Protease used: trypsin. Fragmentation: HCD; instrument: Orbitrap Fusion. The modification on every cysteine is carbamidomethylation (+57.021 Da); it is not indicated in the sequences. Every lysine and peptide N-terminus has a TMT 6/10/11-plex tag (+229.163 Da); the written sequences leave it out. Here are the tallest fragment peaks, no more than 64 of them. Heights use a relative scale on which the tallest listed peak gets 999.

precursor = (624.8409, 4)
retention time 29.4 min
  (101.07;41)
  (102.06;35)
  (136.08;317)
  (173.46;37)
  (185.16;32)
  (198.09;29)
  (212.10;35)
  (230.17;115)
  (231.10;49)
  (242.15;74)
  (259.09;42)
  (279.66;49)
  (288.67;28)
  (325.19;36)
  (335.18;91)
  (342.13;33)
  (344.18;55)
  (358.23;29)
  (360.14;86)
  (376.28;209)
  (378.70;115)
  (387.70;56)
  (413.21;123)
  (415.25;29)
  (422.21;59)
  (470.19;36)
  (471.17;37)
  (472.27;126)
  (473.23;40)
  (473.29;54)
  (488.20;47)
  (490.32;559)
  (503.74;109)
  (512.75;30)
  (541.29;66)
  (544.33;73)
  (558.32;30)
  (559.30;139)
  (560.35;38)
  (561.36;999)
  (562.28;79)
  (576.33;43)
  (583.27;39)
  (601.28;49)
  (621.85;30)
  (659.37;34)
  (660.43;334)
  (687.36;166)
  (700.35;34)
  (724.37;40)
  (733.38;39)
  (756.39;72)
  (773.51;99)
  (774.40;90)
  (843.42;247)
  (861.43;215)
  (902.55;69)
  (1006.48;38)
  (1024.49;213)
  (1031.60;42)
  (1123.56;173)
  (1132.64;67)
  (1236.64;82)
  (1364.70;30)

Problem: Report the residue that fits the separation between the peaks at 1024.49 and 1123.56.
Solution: The spacing comes out at 99.07. That corresponds to valine (V), residue mass 99.07.

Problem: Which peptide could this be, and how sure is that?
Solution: QGGSQSSYVLQTEELVANK
Confidence: almost certain
Other possibilities: n/a

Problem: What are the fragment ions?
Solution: 101.07 Q immonium; 102.06 E immonium; 136.08 Y immonium; 230.17 tag ion; 231.10 TE internal; 242.15 LQ internal; 259.09 EE internal; 342.13 TEE-18 internal; 358.23 b1; 360.14 TEE internal; 376.28 y1; 415.25 b2; 472.27 b3; 473.23 TEEL internal; 473.29 y2-17; 488.20 QTEE internal; 490.32 y2; 541.29 b4-18; 544.33 y3-17; 559.30 b4; 561.36 y3; 621.85 y9-18^2; 659.37 a5; 660.43 y4; 687.36 b5; 756.39 b6-18; 773.51 y5; 774.40 b6; 843.42 b7-18; 861.43 b7; 902.55 y6; 1006.48 b8-18; 1024.49 b8; 1031.60 y7; 1123.56 b9; 1132.64 y8; 1236.64 b10; 1364.70 b11

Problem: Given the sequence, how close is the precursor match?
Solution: Since the calculated m/z is 624.8391, the error works out to +2.9 ppm.

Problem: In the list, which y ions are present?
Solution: y1, y2, y3, y4, y5, y6, y7 and y8.

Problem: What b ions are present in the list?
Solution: b1, b2, b3, b4, b5, b6, b7, b8, b9, b10 and b11.